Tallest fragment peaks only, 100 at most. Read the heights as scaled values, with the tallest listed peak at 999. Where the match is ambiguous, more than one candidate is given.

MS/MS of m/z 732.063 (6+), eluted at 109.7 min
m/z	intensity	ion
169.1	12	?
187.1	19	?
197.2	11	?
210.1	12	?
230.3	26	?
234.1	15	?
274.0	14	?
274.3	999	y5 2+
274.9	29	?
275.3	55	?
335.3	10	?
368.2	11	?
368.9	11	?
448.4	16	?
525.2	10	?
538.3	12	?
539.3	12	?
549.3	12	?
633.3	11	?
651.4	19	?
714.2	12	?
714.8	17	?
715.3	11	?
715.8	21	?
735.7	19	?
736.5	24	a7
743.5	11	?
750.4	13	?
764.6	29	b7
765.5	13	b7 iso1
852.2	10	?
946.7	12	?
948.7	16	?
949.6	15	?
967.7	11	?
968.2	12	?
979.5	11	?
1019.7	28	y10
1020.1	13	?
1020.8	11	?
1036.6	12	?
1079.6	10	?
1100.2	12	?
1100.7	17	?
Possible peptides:
- LLSHSLLVTLAC(cam)HLPNDFTPAVH(cam)ASLDKFLANVSTVLTSK, probability 20%
- LLSHSLLVTLAC(cam)H(cam)LPNDFTPAVHASLDKFLANVSTVLTSK, probability 10%

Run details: Digestion of the proteins employed trypsin. Acquired with HCD fragmentation. Fragment m/z values are accurate only to about 0.5.